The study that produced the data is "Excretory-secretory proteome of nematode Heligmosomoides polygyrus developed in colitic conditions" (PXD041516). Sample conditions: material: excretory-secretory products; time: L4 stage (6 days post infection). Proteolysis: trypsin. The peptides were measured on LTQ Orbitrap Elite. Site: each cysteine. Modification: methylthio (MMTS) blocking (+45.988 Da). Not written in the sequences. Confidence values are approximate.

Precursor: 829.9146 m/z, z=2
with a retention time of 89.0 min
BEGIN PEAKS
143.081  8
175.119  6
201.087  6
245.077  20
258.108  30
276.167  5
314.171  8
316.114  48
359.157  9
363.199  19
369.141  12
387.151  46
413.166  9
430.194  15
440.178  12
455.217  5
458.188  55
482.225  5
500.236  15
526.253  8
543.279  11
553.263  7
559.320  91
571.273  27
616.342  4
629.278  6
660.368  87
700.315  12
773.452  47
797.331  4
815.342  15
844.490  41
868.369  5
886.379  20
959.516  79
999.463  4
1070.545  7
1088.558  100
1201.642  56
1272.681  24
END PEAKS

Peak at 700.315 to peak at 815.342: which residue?
Observed difference: 115.027. Matching residue: aspartate (D). Residue mass: 115.027.

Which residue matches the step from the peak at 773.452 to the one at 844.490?
The spacing comes out at 71.038. That corresponds to alanine (A), residue mass 71.037.

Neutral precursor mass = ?
Multiplying (m/z − 1.00728) by 2 gives a neutral mass of 1657.815 Da.

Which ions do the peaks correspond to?
143.081 b2, 175.119 y1, 201.087 int EA, 245.077 int DE, 258.108 b3, 276.167 y2, 314.171 int EAL, 316.114 int ADE, 359.157 a4, 363.199 y3, 369.141 b4-H2O, 387.151 b4, 430.194 a5, 440.178 b5-H2O, 458.188 b5, 543.279 a6, 553.263 b6-H2O, 559.320 y5, 571.273 b6, 660.368 y6, 700.315 b7, 773.452 y7, 797.331 b8-H2O, 815.342 b8, 844.490 y8, 868.369 b9-H2O, 886.379 b9, 959.516 y9, 999.463 b10, 1070.545 y10-H2O, 1088.558 y10, 1201.642 y11, 1272.681 y12

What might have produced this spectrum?
AADEALEDAITPVSTR
Match confidence: 0.99
Other contenders: none in contention